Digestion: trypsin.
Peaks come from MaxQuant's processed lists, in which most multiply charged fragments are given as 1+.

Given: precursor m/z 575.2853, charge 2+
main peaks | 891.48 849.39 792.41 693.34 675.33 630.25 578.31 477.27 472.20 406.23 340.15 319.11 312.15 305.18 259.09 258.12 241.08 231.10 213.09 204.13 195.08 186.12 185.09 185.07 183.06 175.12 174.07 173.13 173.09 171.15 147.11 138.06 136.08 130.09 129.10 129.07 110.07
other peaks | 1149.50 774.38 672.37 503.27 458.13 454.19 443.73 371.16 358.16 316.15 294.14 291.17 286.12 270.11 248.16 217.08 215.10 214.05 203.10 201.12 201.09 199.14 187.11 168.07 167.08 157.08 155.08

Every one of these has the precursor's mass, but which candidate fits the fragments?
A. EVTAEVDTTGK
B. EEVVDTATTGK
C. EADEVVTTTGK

B

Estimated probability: 99%
Fragment assignments: 147.11 is y(1), 204.13 is y(2), 305.18 is y(3), 406.23 is y(4), 477.27 is y(5), 578.31 is y(6), 693.34 is y(7), 792.41 is y(8), 891.48 is y(9), 259.09 is b(2), 358.16 is b(3), 129.10 is y(1)-18, 130.09 is y(1)-17, 186.12 is y(2)-18, 187.11 is y(2)-17, 675.33 is y(7)-18, 241.08 is b(2)-18, 340.15 is b(3)-18, 231.10 is a(2), 155.08 is int(TA-18), 171.15 is int(VV-28), 173.09 is int(TA), 185.09 is int(TT-18), 199.14 is int(VV), 203.10 is int(TT), 215.10 is int(VD), 217.08 is int(DT), 316.15 is int(VDT)